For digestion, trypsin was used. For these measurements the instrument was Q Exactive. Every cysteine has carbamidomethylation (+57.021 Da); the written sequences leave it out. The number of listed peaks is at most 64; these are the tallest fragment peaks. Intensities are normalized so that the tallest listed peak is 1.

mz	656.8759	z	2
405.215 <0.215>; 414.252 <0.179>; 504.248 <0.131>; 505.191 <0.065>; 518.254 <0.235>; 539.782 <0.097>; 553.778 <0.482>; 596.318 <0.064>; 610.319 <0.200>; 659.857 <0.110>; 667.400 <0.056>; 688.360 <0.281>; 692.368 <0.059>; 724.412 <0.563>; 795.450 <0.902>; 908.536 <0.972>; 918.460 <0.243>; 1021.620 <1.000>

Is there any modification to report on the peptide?
No modifications to list.

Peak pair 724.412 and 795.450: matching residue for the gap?
Difference 71.038, in line with alanine (A) (residue mass 71.037).

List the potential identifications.
1) YQIIAGLIEHR, 0.99

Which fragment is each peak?
b3 = 405.215 | y6 = 724.412 | y7 = 795.450 | y8 = 908.536 | y9 = 1021.620

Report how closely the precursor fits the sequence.
The theoretical value, m/z 656.8722, yields a relative error of +5.6 ppm.

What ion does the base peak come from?
Peak at m/z 1021.620, assigned y9: the last 9 residues (IIAGLIEHR), charge 1+.

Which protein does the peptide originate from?
Protein RETICULATA-RELATED 5, chloroplastic (RER5, Q9SIY5), residues 648 to 658 (other genes whose proteins hold it: 5).